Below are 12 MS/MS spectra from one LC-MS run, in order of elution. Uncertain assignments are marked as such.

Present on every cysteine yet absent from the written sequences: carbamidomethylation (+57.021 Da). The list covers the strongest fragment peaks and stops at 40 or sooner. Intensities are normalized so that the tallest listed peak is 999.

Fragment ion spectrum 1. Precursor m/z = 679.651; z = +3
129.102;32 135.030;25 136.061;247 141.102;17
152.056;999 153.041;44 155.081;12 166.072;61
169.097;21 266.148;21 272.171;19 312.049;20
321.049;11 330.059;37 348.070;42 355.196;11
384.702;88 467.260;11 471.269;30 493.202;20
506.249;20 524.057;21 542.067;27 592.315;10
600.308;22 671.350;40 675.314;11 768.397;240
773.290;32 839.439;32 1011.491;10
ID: GPSPSS(+79.97)PTPPAAAAPAEQAPR, speculative / GPS(+79.97)PSSPTPPAAAAPAEQAPR, speculative / GPSPSSPT(+79.97)PPAAAAPAEQAPR, speculative / GPSPS(+79.97)SPTPPAAAAPAEQAPR, speculative
The site of the modification is ambiguous.
Identified fragments (best match):
b2 155.081
int. PPA 266.148
y2 272.171
y7++ 384.702
y4 471.269
y5 600.308
y6 671.350
y7 768.397
b8-H2O 773.290
y8 839.439

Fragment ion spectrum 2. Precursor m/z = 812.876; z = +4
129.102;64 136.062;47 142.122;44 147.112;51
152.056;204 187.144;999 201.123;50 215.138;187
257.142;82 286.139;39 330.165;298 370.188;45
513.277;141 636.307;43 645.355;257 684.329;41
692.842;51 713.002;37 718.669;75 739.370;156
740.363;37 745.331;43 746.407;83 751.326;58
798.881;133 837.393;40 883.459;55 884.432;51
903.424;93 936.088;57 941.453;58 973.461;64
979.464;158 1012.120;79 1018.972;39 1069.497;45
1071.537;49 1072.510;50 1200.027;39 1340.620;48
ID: TIDLGAAAHYTGDKAS(+79.97)PDQNASTHTPQSSVK, good
Identified fragments:
y1-H2O 129.102
y1 147.112
a2 187.144
b2 215.138
int. DLG 286.139
b3 330.165
y6 645.355
y13-NH3++ 684.329
y13++ 692.842
y7 746.407
y15++ 798.881
y8 883.459
y27+++ 936.088
y29+++ 1012.120
y21-H3PO4++ 1069.497
y10 1071.537
y22++ 1200.027

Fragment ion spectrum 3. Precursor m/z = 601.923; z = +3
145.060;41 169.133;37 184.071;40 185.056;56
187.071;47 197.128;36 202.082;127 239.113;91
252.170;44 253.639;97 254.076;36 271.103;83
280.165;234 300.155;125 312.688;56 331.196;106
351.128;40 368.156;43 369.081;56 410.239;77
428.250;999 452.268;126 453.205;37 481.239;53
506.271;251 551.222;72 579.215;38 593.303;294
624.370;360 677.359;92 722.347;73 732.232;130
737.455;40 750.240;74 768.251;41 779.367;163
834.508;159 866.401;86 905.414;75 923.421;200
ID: THSTS(+79.97)SSLGSGESPFSR, speculative / THS(+79.97)TSSSLGSGESPFSR, speculative / THST(+79.97)SSSLGSGESPFSR, speculative / THSTSS(+79.97)SLGSGESPFSR, speculative
The site of the modification is ambiguous.
Identified fragments (best match):
int. GSG-H2O 184.071
int. GSG 202.082
b2 239.113
y4++ 253.639
y9-H2O++ 453.205
y4 506.271
y5 593.303
y6 722.347
b7-H2O 750.240
b7 768.251
y7 779.367
y8 866.401
y9-H2O 905.414
y9 923.421

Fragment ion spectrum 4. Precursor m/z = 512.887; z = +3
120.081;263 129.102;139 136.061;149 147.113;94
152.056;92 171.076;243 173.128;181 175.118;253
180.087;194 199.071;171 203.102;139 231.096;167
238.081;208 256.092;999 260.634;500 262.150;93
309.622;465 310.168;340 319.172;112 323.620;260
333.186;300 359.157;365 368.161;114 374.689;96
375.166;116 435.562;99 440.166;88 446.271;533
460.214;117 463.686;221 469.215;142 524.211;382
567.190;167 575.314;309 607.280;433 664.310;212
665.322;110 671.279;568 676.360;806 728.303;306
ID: SRSS(+79.97)S(+79.97)PVTELASR, speculative / S(+79.97)RSSS(+79.97)PVTELASR, speculative / SRS(+79.97)SS(+79.97)PVTELASR, speculative / S(+79.97)RSS(+79.97)SPVTELASR, speculative
The site of the modification is ambiguous.
Identified fragments (best match):
y1 175.118
y2 262.150
y3 333.186
y4 446.271
b5-H3PO4 567.190
y5 575.314
y6 676.360

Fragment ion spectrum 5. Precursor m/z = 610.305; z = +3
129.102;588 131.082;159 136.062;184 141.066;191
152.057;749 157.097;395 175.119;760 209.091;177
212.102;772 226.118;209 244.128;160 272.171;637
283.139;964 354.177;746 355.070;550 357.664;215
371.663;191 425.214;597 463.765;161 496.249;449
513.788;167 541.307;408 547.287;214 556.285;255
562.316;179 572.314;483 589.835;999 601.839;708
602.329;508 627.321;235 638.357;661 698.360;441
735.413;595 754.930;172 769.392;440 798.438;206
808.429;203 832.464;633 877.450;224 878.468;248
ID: SAPTAPT(+79.97)PPPPPPPATPR, tentative / S(+79.97)APTAPTPPPPPPPATPR, speculative / SAPT(+79.97)APTPPPPPPPATPR, speculative
The site of the modification is ambiguous.
Identified fragments (best match):
a2 131.082
b2-H2O 141.066
y1 175.119
y2 272.171
y10++ 513.788
y5 541.307
y11++ 562.316
y6 638.357
y7 735.413
y8 832.464

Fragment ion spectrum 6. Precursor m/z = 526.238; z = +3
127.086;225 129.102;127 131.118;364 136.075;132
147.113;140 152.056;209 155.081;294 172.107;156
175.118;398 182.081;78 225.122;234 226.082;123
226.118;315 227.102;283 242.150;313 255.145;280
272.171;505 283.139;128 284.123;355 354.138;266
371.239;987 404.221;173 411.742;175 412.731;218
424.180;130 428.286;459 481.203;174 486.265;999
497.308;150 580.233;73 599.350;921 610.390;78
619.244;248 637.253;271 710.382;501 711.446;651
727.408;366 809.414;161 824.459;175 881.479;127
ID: SS(+79.97)SAGPEGPQLDVPR, speculative / SSS(+79.97)AGPEGPQLDVPR, speculative / S(+79.97)SSAGPEGPQLDVPR, speculative
The site of the modification is ambiguous.
Identified fragments (best match):
int. GP-CO 127.086
int. GP 155.081
y1 175.118
int. PQ 226.118
int. PE 227.102
int. QL 242.150
y2-NH3 255.145
y2 272.171
int. GPQ 283.139
int. GPE 284.123
y3 371.239
y7-NH3++ 404.221
y7++ 412.731
y4 486.265
y5 599.350
y6-NH3 710.382
y6 727.408
y7 824.459
y8 881.479

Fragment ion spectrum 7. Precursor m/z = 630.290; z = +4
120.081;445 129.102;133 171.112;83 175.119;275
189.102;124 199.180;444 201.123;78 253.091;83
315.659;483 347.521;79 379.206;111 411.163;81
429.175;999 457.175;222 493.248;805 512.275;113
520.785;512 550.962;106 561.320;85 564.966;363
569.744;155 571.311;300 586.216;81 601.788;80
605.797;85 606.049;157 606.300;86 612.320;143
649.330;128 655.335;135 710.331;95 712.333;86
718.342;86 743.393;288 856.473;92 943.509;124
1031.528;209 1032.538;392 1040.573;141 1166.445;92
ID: (-17.03)-QES(+79.97)FEAEKDHITPSLLHNGFR, good / (-17.03)-QESFEAEKDHIT(+79.97)PSLLHNGFR, speculative
The site of the modification is ambiguous.
Identified fragments (best match):
imm. F 120.081
y1 175.119
int. SL 201.123
int. DH 253.091
y5++ 315.659
y9+++ 347.521
y3 379.206
b4-H3PO4 457.175
y4 493.248
y9-NH3++ 512.275
y9++ 520.785
y10++ 571.311
b5-H3PO4 586.216
parent-H3PO4++++ 605.797
parent-H3PO4++++ M+1 606.049
parent-H3PO4++++ M+2 606.300
y16+++ 612.320
y17+++ 655.335
y6 743.393
y7 856.473
y8 943.509
y9 1040.573

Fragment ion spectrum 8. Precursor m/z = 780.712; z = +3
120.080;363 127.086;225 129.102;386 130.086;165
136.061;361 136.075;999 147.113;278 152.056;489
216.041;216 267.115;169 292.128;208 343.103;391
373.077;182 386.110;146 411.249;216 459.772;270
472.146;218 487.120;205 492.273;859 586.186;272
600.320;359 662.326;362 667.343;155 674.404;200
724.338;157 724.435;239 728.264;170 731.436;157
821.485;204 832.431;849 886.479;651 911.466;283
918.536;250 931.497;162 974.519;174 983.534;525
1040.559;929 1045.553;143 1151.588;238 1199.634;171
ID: GSKS(+79.97)PDLLMYQGPPDTAEIIK, fair / GS(+79.97)KSPDLLMYQGPPDTAEIIK, speculative
The site of the modification is ambiguous.
Identified fragments (best match):
y1-H2O 129.102
y1-NH3 130.086
imm. Y 136.075
y1 147.113
int. YQ 292.128
y9++ 492.273
b7-H3PO4 667.343
y6 674.404
y8 886.479
b9-H3PO4 911.466
y9 983.534
y10 1040.559
y11-NH3 1151.588

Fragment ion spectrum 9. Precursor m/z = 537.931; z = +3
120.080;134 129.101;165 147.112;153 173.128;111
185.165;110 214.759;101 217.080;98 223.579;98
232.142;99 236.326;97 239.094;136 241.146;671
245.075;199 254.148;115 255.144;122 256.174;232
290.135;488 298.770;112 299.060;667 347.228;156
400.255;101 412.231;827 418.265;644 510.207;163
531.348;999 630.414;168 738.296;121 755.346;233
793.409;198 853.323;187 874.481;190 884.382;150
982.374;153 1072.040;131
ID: RVSS(+79.97)PMDEVLASLK, fair / RVS(+79.97)SPMDEVLASLK, speculative
The site of the modification is ambiguous.
Identified fragments (best match):
b2-NH3++ 120.080
y1-H2O 129.101
y1 147.112
int. DE-CO 217.080
int. DE 245.075
b5-H3PO4++ 255.144
b2 256.174
y3 347.228
y4-H2O 400.255
b4-H3PO4 412.231
y4 418.265
b4 510.207
y5 531.348
y6 630.414
b6 738.296
b7-H3PO4 755.346
b7 853.323
y8 874.481
b8-H3PO4 884.382
b8 982.374

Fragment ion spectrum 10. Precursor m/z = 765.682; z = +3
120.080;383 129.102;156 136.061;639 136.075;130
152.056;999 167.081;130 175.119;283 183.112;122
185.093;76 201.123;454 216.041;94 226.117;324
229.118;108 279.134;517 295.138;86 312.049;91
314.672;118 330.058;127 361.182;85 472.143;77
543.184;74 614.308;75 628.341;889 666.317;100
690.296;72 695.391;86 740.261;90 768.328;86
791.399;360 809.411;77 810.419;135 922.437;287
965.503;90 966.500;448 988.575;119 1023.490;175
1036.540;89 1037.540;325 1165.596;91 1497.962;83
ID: DLY(+79.97)ANTVLSGGTTMYPGIADR, good
Identified fragments:
imm. Y 136.075
y1 175.119
a2 201.123
imm. Y(ph) 216.041
b2 229.118
y6++ 314.672
y3 361.182
b3 472.143
b4 543.184
y6 628.341
b6-H2O 740.261
y7 791.399
y8 922.437
y9 1023.490

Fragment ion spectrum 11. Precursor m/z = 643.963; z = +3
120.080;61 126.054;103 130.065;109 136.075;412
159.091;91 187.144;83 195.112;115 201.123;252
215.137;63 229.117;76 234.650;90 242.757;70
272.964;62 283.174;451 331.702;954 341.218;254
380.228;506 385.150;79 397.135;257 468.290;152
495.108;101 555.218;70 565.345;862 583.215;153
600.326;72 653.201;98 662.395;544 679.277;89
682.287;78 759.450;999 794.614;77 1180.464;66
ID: DLYPDS(+79.97)DWVPPPPPVR, fair / DLY(+79.97)PDSDWVPPPPPVR, speculative
The site of the modification is ambiguous.
Identified fragments (best match):
imm. Y 136.075
imm. W 159.091
int. PP 195.112
a2 201.123
b2 229.117
y4++ 234.650
y5++ 283.174
y6++ 331.702
y7++ 380.228
y4 468.290
int. PDS(+79.97)D 495.108
y5 565.345
y6 662.395
y7 759.450

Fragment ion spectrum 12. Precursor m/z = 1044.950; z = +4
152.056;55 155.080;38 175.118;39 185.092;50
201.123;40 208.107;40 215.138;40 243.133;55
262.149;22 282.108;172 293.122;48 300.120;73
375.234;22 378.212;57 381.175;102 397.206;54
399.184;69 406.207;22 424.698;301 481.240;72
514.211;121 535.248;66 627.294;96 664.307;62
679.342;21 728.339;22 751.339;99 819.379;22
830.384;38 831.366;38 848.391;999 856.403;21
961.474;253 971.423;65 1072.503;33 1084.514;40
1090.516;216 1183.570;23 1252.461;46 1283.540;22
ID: DPSVDITQDLVDESEEERFDDMSS(+79.97)PGLELPSCELSR, fair / DPSVDITQDLVDESEEERFDDMS(+79.97)SPGLELPSCELSR, speculative / DPSVDITQDLVDES(+79.97)EEERFDDMSSPGLELPSCELSR, speculative
The site of the modification is ambiguous.
Identified fragments (best match):
int. PG 155.080
y1 175.118
a2 185.092
int. LS 201.123
int. IT 215.138
int. LE 243.133
y2 262.149
b3-H2O 282.108
b3 300.120
y3 375.234
b4-H2O 381.175
int. PGLE 397.206
b4 399.184
y7++ 424.698
y8++ 481.240
b5 514.211
b6 627.294
y5 664.307
y12++ 679.342
b7 728.339
y6 751.339
y7-H2O 830.384
y7-NH3 831.366
y7 848.391
b8 856.403
y8 961.474
b9 971.423
y9-H2O 1072.503
b10 1084.514
y9 1090.516
b11 1183.570
b22++ 1283.540

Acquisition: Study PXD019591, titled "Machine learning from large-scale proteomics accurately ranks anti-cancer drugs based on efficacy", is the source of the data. Sample species: Homo sapiens. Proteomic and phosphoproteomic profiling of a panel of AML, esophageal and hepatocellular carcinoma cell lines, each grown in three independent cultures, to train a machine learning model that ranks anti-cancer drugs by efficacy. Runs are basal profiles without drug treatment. Recorded for this sample: material: cancer cell line. The sample was digested using trypsin. Fragmentation: HCD; instrument: Q Exactive Plus.